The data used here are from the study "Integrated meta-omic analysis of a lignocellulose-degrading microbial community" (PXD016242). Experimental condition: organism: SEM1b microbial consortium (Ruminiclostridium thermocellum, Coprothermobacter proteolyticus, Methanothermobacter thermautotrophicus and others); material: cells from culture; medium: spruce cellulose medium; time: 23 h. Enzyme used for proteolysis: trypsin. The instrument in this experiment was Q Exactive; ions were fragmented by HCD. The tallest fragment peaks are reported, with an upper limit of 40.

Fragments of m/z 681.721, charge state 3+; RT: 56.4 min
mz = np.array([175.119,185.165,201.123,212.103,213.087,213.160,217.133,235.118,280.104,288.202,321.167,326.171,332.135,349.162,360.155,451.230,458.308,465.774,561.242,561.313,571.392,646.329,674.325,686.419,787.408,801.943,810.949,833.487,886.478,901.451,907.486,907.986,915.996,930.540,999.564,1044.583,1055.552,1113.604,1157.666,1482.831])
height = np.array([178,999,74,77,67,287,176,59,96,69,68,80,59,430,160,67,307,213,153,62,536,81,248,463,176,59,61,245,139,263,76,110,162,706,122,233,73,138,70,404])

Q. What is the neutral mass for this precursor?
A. Subtract 1.00728 from the m/z and multiply the result by 3: 2042.141 Da.

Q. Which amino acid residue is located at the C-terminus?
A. Arginine (R).

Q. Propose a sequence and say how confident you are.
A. VIPNHPDIINPFDLGLIR
Reliability: secure

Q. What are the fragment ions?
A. y1 at 175.119, y2 at 288.202, y4 at 458.308, y5 at 571.392, y6 at 686.419, y7 at 833.487, y8 at 930.540, y8++ at 465.774, y9 at 1044.583, y10 at 1157.666, y13 at 1482.831, y16++ at 915.996, b2 at 213.160, b5 at 561.313, b8 at 886.478, b9 at 999.564, b10 at 1113.604, y14-NH3++ at 801.943, y16-NH3++ at 907.486, a2 at 185.165, int(PN) at 212.103, int(PD) at 213.087, int(HP) at 235.118, int(PDI) at 326.171, int(PNH) at 349.162, int(PFD) at 360.155, int(PNHPD) at 561.242, int(PNHPDI) at 674.325, y16-NH3++ isotope at 907.986

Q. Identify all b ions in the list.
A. b2, b5, b8, b9 and b10.

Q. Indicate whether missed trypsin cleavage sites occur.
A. Count: 0.

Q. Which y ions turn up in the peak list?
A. y1, y2, y4, y5, y6, y7, y8, y9, y10, y13 and y16.

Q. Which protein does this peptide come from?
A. Alpha-glucan phosphorylase (Cthe_0357, A3DCB6, Acetivibrio thermocellus), residues 834 to 851.